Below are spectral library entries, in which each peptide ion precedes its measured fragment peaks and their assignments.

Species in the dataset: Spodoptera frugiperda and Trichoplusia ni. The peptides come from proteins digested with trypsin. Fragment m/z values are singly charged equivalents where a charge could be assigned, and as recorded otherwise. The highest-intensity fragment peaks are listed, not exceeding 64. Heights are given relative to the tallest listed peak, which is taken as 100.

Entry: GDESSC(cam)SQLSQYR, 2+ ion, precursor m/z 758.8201
110.074 10
127.053 28
129.105 10
130.052 5
133.046 14
136.078 8
145.063 17
147.116 7
156.080 11
157.064 6
158.095 8
173.059 55
175.122 53
181.064 5
197.056 5
199.075 16
215.066 5
215.139 5
216.098 12 int. SQ
217.082 18 int. ES
245.077 12 int. DE
248.070 12 int. SC(cam)
256.093 5
260.088 6
268.093 6
284.087 11 b3-H2O
286.143 6
302.098 19 b3
310.174 6
317.092 7
318.145 6
321.156 11 y2-NH3
338.182 35 y2
344.108 7
352.199 5
353.109 8
371.120 11 b4-H2O
376.128 7 int. C(cam)SQ
389.130 9 b4
449.219 5 y3-NH3
458.153 6 b5-H2O
460.194 6
461.191 14
466.240 25 y3
482.309 7
483.312 13
490.263 5
530.245 10
536.245 7 y4-NH3
553.272 100 y4
605.288 7
643.320 6
666.356 66 y5
695.281 32
777.391 10 y6-NH3
794.415 40 y6
864.424 11 y7-NH3
881.447 100 y7
943.484 10
1023.452 6
1041.477 76 y8
1128.510 79 y9
1197.526 7 y10-H2O
1215.542 48 y10
Confidence: 99%